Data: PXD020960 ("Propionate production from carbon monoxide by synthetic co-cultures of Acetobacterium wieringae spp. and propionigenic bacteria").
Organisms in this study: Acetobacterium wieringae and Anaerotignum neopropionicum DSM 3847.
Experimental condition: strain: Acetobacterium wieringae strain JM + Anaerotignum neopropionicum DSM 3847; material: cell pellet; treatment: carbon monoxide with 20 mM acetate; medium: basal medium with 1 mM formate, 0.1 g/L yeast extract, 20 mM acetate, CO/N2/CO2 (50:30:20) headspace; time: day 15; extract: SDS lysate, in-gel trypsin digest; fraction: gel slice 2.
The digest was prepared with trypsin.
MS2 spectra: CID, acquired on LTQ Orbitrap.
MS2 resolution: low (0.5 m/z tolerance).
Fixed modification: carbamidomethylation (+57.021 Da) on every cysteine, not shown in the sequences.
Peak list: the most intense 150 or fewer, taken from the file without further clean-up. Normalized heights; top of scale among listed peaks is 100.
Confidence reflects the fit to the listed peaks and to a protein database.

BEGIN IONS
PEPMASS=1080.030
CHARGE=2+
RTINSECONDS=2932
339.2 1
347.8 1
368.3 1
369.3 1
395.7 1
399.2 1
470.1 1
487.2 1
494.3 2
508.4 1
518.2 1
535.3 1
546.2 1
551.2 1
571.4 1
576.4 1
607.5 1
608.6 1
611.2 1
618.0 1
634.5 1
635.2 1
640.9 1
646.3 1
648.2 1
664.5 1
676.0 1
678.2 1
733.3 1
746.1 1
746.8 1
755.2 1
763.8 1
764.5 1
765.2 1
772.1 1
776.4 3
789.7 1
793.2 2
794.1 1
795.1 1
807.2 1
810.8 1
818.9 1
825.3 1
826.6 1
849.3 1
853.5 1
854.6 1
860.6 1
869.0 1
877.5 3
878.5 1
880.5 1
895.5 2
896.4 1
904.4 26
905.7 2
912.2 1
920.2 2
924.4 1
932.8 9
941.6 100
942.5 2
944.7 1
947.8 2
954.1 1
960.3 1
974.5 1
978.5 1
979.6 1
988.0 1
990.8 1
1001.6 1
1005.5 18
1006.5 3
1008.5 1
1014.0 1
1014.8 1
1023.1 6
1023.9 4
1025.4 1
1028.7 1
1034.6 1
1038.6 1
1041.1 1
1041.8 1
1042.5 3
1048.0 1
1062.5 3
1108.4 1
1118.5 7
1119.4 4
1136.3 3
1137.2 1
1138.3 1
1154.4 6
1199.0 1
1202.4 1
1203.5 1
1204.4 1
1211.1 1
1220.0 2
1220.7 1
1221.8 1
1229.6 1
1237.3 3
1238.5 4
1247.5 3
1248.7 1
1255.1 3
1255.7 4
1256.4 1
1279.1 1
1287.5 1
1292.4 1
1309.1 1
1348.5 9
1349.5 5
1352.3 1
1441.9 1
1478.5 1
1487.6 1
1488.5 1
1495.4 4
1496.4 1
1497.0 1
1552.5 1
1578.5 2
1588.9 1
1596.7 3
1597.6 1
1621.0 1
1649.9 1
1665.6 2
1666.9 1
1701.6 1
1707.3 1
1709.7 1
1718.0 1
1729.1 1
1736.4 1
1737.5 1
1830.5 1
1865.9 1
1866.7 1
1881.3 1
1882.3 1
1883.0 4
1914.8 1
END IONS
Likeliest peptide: NYPGMTFTELTPEAIAEFK (99%)
Mods: none | Elemental formula: C99H147N21O31S | Monoisotopic mass: 2158.0293 Da | Explained intensity: 64% | Cleavages seen: 8 of 18 | From protein: 2,3-diketo-L-gulonate-binding periplasmic protein YiaO (yiaO_1, A0A136WHI4) | Position in protein: 319-337
Fragment assignments:
494.3,y4
904.4,y8
932.8,y17-H2O++ or y17-NH3++
941.6,y17++
1005.5,y9
1006.5,y9 isotope
1118.5,y10
1119.4,y10 isotope
1136.3,b10-H2O
1137.2,b10-H2O isotope
1154.4,b10
1237.3,b11-H2O
1238.5,b11-NH3
1247.5,y11
1248.7,y11 isotope
1255.7,b11
1348.5,y12
1349.5,y12 isotope
1578.5,y14-H2O
1596.7,y14
1597.6,y14 isotope
1665.6,b15